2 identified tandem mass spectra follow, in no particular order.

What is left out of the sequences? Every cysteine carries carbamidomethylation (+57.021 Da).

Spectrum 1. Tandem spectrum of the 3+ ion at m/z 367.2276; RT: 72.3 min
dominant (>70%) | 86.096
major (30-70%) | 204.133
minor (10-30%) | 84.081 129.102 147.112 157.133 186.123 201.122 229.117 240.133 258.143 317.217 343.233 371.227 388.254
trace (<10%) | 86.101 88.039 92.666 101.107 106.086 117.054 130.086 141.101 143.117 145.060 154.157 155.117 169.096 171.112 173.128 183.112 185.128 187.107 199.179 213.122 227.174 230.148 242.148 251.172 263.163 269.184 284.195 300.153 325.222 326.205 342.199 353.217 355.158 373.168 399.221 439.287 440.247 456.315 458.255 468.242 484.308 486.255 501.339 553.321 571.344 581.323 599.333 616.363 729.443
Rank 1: LSGLLDLALGK
Match probability: 0.99
Backbone bonds with an ion: 9 of 10
Assigned peaks: immonium L/I = 86.096, y2 = 204.133, b3 = 258.143, y3 = 317.217, y4 = 388.254, b3-H2O = 240.133, a4 = 343.233, y1-H2O = 129.102, b2 = 201.122, y1 = 147.112, y2-H2O = 186.123, immonium K-NH3 = 84.081, b4 = 371.227, LA-CO internal = 157.133, LD internal = 229.117, GL-CO internal = 143.117, y1-NH3 = 130.086, immonium D = 88.039, LA internal = 185.128, GL internal = 171.112, b2-H2O = 183.112, DLA internal = 300.153, y6 = 616.363, y2-NH3 = 187.107, y5 = 501.339, a2 = 173.128, b4-H2O = 353.217, LLD internal = 342.199, a3 = 230.148, b6 = 599.333, GLLD internal = 399.221, GLL internal = 284.195, a5 = 456.315, b5 = 484.308, LL-CO internal = 199.179, a6 = 571.344, LL internal = 227.174, immonium K = 101.107, b6-H2O = 581.323, y7 = 729.443, SG internal = 145.060, y5 2+ = 251.172, ALG internal = 242.148

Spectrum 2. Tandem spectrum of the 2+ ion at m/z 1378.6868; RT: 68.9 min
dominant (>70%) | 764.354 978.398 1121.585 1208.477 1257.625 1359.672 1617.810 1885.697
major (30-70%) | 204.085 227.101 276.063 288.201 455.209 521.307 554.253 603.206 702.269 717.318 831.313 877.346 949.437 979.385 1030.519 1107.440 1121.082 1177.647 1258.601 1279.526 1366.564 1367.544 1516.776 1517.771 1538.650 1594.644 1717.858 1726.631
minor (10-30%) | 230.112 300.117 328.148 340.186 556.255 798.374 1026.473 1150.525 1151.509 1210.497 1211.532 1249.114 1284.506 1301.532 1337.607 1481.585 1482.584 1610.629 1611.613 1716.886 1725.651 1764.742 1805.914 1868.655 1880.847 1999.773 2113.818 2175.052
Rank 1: IEPELDGSAQVTSHDASTNGLINFIK
Match probability: 0.90
Backbone bonds with an ion: 9 of 25
Assigned peaks: y24 2+ = 1257.625, y15 = 1617.810, y4 = 521.307, y14 M+1 = 1517.771, y14 = 1516.776, y20 2+ = 1030.519, y11 = 1177.647, b3 = 340.186, y16 = 1716.886, y21 = 2175.052

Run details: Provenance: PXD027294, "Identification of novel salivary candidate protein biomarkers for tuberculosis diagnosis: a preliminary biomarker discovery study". Sample: Homo sapiens. Digestion enzyme: trypsin. The peptide ions were fragmented by HCD; the mass spectrometer was Q Exactive.